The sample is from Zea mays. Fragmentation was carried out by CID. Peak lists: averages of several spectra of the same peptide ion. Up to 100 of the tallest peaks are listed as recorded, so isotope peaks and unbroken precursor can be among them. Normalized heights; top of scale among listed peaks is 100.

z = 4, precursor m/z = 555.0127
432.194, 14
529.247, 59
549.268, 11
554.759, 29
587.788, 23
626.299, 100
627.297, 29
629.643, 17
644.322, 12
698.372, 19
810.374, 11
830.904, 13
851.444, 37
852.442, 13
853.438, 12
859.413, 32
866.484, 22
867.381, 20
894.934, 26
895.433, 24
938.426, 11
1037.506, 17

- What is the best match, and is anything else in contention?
  NC(+57.02)GPAGGNTTLHGEPKPPPC(+57.02)R, probability 99%

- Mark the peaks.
  432.194 → y3
529.247 → y4
587.788 → y10++
626.299 → y5
627.297 → y5 iso1
644.322 → y11++
830.904 → y15++
851.444 → y7
852.442 → y7 iso1
853.438 → y7 iso2
859.413 → y16++
894.934 → y17++
895.433 → y17++ iso1
1037.506 → y9

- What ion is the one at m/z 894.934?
  Peak m/z 894.934 -> y17++: the last 17 residues (AGGNTTLHGEPKPPPCR), charge 2+.

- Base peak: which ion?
  The signal at m/z 626.299 is annotated y5: the last 5 residues (PPPCR), charge 1+.